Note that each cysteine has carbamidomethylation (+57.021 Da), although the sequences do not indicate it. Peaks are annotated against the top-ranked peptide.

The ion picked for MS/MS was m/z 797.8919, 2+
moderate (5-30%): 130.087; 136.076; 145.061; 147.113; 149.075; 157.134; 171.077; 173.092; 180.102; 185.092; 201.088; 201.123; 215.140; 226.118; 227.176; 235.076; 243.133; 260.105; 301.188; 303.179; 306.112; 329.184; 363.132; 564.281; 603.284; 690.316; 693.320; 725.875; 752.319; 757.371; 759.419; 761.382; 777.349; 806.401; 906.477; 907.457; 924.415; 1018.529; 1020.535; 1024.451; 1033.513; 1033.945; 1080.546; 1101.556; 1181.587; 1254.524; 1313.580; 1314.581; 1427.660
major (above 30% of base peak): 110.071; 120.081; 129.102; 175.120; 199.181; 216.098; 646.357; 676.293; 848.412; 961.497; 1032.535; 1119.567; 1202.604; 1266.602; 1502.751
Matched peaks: y(1) at 175.120, y(2) at 303.179, y(5) at 646.357, y(6) at 761.382, y(7) at 848.412, y(8) at 961.497, y(9) at 1032.535, y(10) at 1119.567, y(11) at 1266.602, b(2) at 145.061, b(3) at 216.098, b(4) at 329.184, y(10)-H2O at 1101.556, y(11)-CH4SO at 1202.604, a(4) at 301.188, int M(+15.99)SA at 306.112
Suggested sequence: SGAIM(+15.99)SALSDTEIQR
P(correct): 0.99
Next best: none in contention
Mods: oxidation on M5
Chemical formula: C64H111N19O26S
Calculated monoisotopic mass: 1593.7668 Da
Precursor mass error: +1.5 ppm
Explained intensity: 44%
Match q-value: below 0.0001
Precursor neutral mass: 1593.769 Da
Residues the ladder does not order: S1-G2, T11-I13

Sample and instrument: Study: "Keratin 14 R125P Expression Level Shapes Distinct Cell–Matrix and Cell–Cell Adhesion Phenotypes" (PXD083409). The sample was taken from Homo sapiens. The proteins had been digested by trypsin. Mass spectrometer used: Q Exactive HF.